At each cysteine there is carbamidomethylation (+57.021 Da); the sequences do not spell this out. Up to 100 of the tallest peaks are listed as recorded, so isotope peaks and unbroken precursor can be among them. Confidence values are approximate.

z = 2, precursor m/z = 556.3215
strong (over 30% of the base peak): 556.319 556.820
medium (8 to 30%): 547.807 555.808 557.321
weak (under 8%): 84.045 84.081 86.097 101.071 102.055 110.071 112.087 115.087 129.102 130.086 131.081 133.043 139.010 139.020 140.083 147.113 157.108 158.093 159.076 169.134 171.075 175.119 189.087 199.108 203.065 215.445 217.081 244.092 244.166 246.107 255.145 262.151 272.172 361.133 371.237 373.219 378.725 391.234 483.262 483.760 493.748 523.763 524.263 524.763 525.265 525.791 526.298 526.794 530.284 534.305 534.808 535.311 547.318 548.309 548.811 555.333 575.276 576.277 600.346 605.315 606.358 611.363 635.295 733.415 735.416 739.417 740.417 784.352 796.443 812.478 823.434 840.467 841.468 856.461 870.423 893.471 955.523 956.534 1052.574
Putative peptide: RVQLNQTPR (0.99)
Mods: none | Mass error: +2.4 ppm | Bond coverage: 6 of 8 | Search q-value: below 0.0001 | Observed mass: 1110.628 Da | Residues whose order the peaks leave open: Q3-N5
Peak identities: immonium Q-NH3 at 84.045 | immonium L/I at 86.097 | immonium Q at 101.071 | immonium R-NH3 at 112.087 | y1-H2O+ at 157.108 | y1-NH3+ at 158.093 | y1+ at 175.119 | y2-NH3+ at 255.145 | y2+ at 272.172 | y3+ at 373.219 | y4-H2O+ at 483.262 | p-H2O++ at 547.318 | p-NH3++ at 547.807 | p-NH3++ M+1 at 548.309 | p-NH3++ M+2 at 548.811 | p++ at 556.319 | p++ M+1 at 556.820 | p++ M+2 at 557.321 | b5+ at 611.363 | b6+ at 739.417 | b6+ M+1 at 740.417 | a7+ at 812.478 | b7-NH3+ at 823.434 | b7+ at 840.467 | b7+ M+1 at 841.468 | y7+ at 856.461 | y8+ at 955.523 | y8+ M+1 at 956.534
Probably co-isolated: TGSDENGDGTESKPFK/3 at m/z 556.92, with y1+ at 147.113 | b2+ at 159.076 | b3+ at 246.107 | b4+ at 361.133 | y3+ at 391.234 | y5+ at 606.358 | y8+ at 893.471

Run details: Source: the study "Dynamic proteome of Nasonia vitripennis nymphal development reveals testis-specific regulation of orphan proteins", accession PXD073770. The specimen is from Nasonia vitripennis. Digestion was done with trypsin. The data come from Q Exactive HF.